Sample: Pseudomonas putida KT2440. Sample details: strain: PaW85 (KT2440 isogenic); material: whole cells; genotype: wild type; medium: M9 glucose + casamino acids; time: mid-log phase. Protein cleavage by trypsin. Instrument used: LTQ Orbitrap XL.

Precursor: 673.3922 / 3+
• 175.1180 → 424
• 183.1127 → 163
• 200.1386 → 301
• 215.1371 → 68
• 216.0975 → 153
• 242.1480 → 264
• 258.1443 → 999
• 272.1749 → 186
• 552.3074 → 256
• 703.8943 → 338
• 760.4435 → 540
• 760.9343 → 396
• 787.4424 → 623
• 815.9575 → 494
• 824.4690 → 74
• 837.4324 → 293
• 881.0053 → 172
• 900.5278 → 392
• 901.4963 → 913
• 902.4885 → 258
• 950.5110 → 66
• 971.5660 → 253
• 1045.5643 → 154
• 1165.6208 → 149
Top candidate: SGLLQLLQGHALGAQSLVGR - probable
Monoisotopic mass: 2017.1433 Da
Mass error: +5.7 ppm
Share of listed intensity explained: 61%
Backbone bonds with an ion: 9 of 19
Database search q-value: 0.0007
Source protein: YbhB/YbcL family Raf kinase inhibitor-like protein (PP_3081, Q88IB8)
Protein positions: 136-155
Neutral mass: 2017.155 Da
Peak assignments: 258.1443 = b3, 787.4424 = y8, 760.4435 = y15^2, 815.9575 = y16-NH3^2, 175.1180 = y1, 900.5278 = y9, 703.8943 = y14^2, 242.1480 = internal LQ, 971.5660 = y10, 881.0053 = y17^2, 216.0975 = internal QS, 1165.6208 = y12, 824.4690 = y16^2